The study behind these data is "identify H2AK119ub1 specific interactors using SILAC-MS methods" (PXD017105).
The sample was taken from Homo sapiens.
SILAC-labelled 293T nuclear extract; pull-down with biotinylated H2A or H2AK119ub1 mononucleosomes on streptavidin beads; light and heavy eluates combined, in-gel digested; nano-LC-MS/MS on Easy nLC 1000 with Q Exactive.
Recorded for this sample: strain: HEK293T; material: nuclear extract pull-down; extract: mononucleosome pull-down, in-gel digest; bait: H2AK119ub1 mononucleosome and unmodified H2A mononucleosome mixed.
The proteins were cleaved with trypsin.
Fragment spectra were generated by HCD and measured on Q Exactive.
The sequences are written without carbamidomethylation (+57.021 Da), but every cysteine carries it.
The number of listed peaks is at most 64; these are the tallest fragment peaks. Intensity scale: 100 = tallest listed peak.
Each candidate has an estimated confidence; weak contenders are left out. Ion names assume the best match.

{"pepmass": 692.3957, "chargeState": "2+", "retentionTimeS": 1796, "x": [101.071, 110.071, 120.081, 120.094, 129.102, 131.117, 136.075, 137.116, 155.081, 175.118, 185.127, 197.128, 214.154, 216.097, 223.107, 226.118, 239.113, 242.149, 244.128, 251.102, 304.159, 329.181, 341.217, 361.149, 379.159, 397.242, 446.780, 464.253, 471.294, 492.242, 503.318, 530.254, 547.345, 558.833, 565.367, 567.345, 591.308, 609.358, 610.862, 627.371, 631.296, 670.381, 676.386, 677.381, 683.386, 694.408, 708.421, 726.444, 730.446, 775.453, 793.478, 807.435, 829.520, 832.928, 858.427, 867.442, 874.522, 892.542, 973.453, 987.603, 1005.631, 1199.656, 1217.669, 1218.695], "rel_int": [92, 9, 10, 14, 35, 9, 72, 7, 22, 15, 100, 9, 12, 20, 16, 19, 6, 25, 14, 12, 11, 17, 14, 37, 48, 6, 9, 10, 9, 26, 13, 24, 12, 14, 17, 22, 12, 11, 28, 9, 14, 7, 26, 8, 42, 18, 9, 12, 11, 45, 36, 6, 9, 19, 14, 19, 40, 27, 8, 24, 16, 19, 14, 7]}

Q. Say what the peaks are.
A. y1 +R(+10) at 185.127; y4 +TIR(+10) at 565.367; y5 +E at 694.408; y6 +V at 793.478; y6 2+ at 397.242; y7 +V at 892.542; y7 2+ at 446.780; y8 +L at 1005.631; y8 2+ at 503.318; y9 2+ +Q at 567.345; y10 2+ +S at 610.862; b2 +YS at 251.102; b3 +Q at 379.159; b4 +L at 492.242; b5 +V at 591.308; b10 at 1199.656; y5-NH3 at 677.381; y7-H2O at 874.522; y9-NH3 2+ at 558.833; b3-H2O at 361.149; a2 at 223.107; parent-H2O 2+ at 683.386; int(QL-CO) at 214.154; int(SQ) at 216.097; int(QL) at 242.149; int(SQL) at 329.181; int(QLV) at 341.217; immonium Q at 101.071; immonium Y at 136.075

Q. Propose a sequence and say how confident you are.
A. YSQLVVETIR(+10)R(+10) (99%)

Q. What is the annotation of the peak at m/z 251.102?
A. m/z 251.102 = b2; the first 2 residues (YS), charge 1+.